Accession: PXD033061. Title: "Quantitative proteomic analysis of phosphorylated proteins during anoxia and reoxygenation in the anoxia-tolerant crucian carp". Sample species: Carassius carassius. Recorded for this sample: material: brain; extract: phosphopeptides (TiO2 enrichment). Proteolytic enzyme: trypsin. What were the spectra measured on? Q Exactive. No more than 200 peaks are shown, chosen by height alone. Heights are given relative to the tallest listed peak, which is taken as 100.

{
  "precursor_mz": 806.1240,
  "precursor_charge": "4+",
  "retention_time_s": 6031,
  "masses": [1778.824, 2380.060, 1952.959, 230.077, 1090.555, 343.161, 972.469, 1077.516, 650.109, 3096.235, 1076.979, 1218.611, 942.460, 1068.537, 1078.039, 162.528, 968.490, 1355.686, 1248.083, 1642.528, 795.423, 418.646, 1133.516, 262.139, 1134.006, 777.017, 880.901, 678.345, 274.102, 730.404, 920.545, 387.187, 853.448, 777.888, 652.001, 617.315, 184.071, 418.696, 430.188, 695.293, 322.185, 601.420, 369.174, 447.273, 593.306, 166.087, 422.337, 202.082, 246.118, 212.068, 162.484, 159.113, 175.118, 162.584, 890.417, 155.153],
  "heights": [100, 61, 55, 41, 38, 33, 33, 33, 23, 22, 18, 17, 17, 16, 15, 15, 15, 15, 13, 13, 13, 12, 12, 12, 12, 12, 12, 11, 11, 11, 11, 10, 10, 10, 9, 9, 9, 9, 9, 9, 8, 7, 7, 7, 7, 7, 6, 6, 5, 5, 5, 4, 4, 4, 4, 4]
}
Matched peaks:
- y1 +R, 175.118
- y2 +F, 322.185
- y5 +SAH, 617.315
- y6 +L, 730.404
- y10, 1090.555
- y11 +Q, 1218.611
- y12 +H, 1355.686
- y12^2, 678.345
- y15 +MEY, 1778.824
- y19^2, 1133.516
- y20 +N, 2380.060
- b2 +ND, 230.077
- b3 +I, 343.161
- b4 +S, 430.188
- y15-H2O^2, 880.901
- b2-H2O, 212.068
- a2, 202.082
- int. SGE, 274.102
- int. ISGE, 387.187
Likeliest peptide: NDISGEILNNNC[Carbamidomethyl]VMEYHQTTGTLSAHFR
Match confidence: strong, 90%
Mods: carbamidomethylation on C12
Error: +0.1 ppm
Intensity explained: 46%
Cleavages seen: 13 of 27
Neutral mass: 3220.467 Da
Residues whose order the peaks leave open: N1-D2, G5-L8, N10-V13, M14-Y16, T19-T22, S24-H26